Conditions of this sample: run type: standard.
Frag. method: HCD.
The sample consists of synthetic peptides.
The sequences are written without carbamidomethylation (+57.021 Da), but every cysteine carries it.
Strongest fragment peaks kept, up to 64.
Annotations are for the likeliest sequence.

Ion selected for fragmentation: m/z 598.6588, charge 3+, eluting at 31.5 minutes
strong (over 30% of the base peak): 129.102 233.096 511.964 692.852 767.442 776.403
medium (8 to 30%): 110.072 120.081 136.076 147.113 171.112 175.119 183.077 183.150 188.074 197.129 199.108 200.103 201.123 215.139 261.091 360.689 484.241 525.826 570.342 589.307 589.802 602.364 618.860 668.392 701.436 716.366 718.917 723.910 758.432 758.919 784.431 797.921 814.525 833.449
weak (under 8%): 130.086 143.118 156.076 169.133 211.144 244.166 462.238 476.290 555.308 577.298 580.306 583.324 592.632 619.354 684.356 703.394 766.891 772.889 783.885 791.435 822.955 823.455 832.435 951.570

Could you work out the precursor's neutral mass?
1792.955 Da; that is (m/z − 1.00728) times 3.

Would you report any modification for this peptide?
None.

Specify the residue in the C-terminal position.
Lysine (K).

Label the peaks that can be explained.
  147.113 y1 +K
  602.364 y5
  701.436 y6 +V
  814.525 y7 +L
  951.570 y8 +H
  476.290 y8 2+
  525.826 y9 2+ +V
  618.860 y11 2+ +AD
  668.392 y12 2+ +V
  718.917 y13 2+ +T
  767.442 y14 2+ +P
  511.964 y14 3+
  261.091 b2 +ME
  129.102 y1-H2O
  130.086 y1-NH3
  758.432 y14-H2O 2+
  822.955 y15-H2O 2+
  823.455 y15-NH3 2+
  233.096 a2
  484.241 int(PTVAD)
  110.072 immonium H

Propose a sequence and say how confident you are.
MEPTVADVHLVPRTTK
ID confidence: 99%
Not ruled out: -